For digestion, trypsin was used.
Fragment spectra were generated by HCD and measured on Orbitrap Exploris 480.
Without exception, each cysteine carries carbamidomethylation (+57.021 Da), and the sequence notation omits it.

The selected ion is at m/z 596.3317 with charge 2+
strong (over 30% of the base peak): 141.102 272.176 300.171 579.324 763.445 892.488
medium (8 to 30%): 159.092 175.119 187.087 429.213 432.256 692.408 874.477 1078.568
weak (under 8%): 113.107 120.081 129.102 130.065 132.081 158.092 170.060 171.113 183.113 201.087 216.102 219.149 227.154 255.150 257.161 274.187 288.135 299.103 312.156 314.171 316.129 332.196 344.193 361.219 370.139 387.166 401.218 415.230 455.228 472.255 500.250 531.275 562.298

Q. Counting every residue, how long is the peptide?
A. Its length is 10 residues.

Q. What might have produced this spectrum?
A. LWEAIFASVR
Probability: 0.99

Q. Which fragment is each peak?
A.
y1: 175.119
y2: 274.187
y3: 361.219
y4: 432.256
y5: 579.324
y6: 692.408
y7: 763.445
y8: 892.488
y9: 1078.568
b2: 300.171
b3: 429.213
b4: 500.250
y1-NH3: 158.092
y2-NH3: 257.161
y3-NH3: 344.193
y4-NH3: 415.230
y5-NH3: 562.298
y8-H2O: 874.477
y9-NH3++: 531.275
a2: 272.176
a3: 401.218
a4: 472.255
internal EA: 201.087
internal WE-CO: 288.135
internal EAI: 314.171
internal WE: 316.129
internal AIF: 332.196
internal WEA: 387.166
imm(F): 120.081
imm(W): 159.092

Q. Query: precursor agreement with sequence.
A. Since the calculated m/z is 596.3297, the error works out to +3.4 ppm.

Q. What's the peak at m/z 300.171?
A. m/z 300.171 is due to b2, that is, the first 2 residues (LW), charge 1+.

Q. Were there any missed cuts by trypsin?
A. No, none.

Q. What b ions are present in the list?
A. b2, b3 and b4.